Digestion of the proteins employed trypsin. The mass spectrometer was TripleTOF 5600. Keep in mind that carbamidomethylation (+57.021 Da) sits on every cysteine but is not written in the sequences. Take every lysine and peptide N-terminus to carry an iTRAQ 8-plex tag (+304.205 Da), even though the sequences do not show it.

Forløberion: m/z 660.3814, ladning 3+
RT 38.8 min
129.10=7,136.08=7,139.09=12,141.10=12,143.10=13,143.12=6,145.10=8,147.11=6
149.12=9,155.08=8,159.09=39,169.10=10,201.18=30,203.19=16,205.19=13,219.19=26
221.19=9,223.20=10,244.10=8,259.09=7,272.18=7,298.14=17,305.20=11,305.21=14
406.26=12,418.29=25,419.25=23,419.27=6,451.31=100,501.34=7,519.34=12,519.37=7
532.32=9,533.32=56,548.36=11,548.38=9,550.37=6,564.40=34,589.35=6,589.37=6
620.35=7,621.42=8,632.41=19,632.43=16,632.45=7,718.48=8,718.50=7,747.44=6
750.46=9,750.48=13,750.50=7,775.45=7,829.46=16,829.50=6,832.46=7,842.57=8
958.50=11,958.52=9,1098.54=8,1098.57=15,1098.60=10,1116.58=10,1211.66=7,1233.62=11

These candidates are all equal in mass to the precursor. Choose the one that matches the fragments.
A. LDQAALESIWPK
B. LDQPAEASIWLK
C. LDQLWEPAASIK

Selected: B, LDQPAEASIWLK. Matched b and y ion counts: 4 for A, 8 for B and 4 for C.

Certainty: 99%
Peak assignments:
ion	m/z
immonium W	159.09
int PAE	298.14
b1	418.29
y1	451.31
b2	533.32
y2	564.40
y3	750.48
b5	829.46
b6	958.52
b8-H2O	1098.57
b8	1116.58
b9-H2O	1211.66